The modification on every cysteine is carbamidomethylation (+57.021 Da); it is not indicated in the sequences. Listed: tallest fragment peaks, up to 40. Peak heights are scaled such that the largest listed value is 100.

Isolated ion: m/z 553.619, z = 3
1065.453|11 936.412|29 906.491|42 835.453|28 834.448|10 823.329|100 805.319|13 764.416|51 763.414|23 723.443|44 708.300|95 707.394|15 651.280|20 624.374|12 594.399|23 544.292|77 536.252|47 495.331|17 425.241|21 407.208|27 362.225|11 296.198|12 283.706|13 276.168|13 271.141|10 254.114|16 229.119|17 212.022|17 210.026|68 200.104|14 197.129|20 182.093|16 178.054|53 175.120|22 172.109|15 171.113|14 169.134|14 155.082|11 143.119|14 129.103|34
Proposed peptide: VAKPVVELDGDEMTR
P(correct): 0.99
Calculated mass: 1657.8345 Da; Neutral mass: 1657.835 Da
Annotation: a2 143.119, internal PV-CO 169.134, b2 171.113, y1 175.120, internal PV 197.129, internal VE 229.119, y2 276.168, internal PVV 296.198, b7 2+ 362.225, y3 407.208, internal PVVE 425.241, b5 495.331, y4 536.252, b6 594.399, y5 651.280, y6 708.300, b7 723.443, y7-H2O 805.319, y7 823.329, y8 936.412, y9 1065.453

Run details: The protein sample was treated with trypsin for digestion. Acquired on Q Exactive.